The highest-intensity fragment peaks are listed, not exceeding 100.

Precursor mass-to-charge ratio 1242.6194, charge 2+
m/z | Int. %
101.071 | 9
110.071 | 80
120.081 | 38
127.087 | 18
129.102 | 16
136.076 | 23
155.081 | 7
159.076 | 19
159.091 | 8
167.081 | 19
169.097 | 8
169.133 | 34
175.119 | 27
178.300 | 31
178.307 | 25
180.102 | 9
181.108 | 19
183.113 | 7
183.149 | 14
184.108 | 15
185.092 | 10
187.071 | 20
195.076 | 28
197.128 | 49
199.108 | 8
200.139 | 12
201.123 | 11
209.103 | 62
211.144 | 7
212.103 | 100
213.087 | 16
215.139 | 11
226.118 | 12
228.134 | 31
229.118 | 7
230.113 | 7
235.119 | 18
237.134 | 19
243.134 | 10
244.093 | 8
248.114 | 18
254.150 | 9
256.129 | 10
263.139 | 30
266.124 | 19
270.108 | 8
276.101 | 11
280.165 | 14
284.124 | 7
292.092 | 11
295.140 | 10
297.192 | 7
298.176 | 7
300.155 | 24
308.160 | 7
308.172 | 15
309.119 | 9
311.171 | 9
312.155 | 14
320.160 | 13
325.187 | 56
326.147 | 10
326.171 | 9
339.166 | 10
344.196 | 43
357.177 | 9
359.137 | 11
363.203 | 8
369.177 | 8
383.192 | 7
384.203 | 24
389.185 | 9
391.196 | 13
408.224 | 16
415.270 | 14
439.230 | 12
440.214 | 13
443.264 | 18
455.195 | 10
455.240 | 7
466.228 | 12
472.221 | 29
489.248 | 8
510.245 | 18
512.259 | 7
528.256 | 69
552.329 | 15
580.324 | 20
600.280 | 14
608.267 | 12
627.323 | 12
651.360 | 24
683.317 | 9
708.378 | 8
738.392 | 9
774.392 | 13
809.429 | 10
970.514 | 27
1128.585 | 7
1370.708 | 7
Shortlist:
1. DAINPNLM(ox)QTLEGTPVFVHAGPF (prob. 0.99)
Mods: oxidation on M8; Theoretical neutral mass: 2483.2155 Da; Bonds covered: 11 of 22; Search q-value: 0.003; Protein match: C-1-tetrahydrofolate synthase, cytoplasmic (O3P69_012202, A0AAW0TC43); Species: Scylla paramamosain; Measured neutral mass: 2483.224 Da; Specificity: one end was not made by the enzyme; Stretches of unproven order: D1-A2, N4-T10, L11-E12, G13-T14, P15-V16, P22-F23
Marked peaks:
- imm Q, 101.07
- imm H, 110.07
- imm F, 120.08
- a2, 159.08
- b2, 187.07
- internal-AGP, 226.12
- internal-GTP, 256.13
- y2, 263.14
- internal-HAG, 266.12
- internal-TPV-H2O, 280.17
- internal-TPV, 298.18
- b3, 300.16
- internal-VHA, 308.17
- y3, 320.16
- internal-INP, 325.19
- internal-NPN, 326.15
- internal-PVF, 344.20
- internal-FVH, 384.20
- internal-LM(ox)Q, 389.19
- y4, 391.20
- internal-INPN, 439.23
- internal-PVFV, 443.26
- internal-FVHA, 455.24
- internal-PNLM(ox), 472.22
- y5, 528.26
- internal-PVFVH, 580.32
- internal-PNLM(ox)Q, 600.28
- b6-NH3, 608.27
- y6, 627.32
- internal-PVFVHA, 651.36
- y7, 774.39
- y9, 970.51
- y11, 1128.59
- y13, 1370.71

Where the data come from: The sample derives from Scylla paramamosain. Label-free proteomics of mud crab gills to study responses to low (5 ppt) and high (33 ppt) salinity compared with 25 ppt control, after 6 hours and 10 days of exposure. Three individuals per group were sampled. Digestion was done with trypsin. Acquisition: HCD on Orbitrap Fusion Lumos.